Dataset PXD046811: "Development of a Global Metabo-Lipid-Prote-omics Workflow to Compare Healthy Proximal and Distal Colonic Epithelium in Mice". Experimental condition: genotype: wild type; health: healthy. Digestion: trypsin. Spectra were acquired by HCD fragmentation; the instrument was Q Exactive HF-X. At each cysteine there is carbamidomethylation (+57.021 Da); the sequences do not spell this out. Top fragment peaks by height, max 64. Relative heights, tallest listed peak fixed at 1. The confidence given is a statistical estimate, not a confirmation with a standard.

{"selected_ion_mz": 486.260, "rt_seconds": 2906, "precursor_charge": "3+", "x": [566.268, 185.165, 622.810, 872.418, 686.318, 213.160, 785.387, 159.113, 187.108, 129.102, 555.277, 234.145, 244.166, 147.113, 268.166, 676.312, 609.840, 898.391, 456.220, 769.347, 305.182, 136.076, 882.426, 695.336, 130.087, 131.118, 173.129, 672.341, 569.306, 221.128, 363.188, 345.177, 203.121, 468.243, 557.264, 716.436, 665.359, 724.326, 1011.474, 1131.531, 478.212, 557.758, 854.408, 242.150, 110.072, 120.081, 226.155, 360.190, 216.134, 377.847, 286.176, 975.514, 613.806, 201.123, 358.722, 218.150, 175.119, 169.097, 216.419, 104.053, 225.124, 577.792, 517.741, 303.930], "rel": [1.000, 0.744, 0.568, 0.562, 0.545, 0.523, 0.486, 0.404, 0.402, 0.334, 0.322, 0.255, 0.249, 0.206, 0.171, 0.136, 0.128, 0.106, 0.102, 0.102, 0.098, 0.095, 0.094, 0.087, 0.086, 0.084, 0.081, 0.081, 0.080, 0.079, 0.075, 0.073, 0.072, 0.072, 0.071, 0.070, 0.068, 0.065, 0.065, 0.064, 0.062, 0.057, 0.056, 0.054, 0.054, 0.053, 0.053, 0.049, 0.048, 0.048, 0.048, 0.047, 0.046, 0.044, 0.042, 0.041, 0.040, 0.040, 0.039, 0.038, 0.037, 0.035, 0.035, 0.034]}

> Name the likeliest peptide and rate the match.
{"LVIPSRDPTDESK": "99%"}

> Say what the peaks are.
566.27,y10^2
185.17,a2
622.81,y11^2
213.16,b2
129.10,y1-H2O
234.15,y2
147.11,y1
676.31,y6
456.22,int(PSRD)
130.09,y1-NH3
672.34,y12^2
363.19,y3
345.18,y3-H2O
557.26,y10-H2O^2
1131.53,y10
478.21,y4
557.76,y10-NH3^2
216.13,y2-H2O
377.85,y10^3
613.81,y11-H2O^2
517.74,y9^2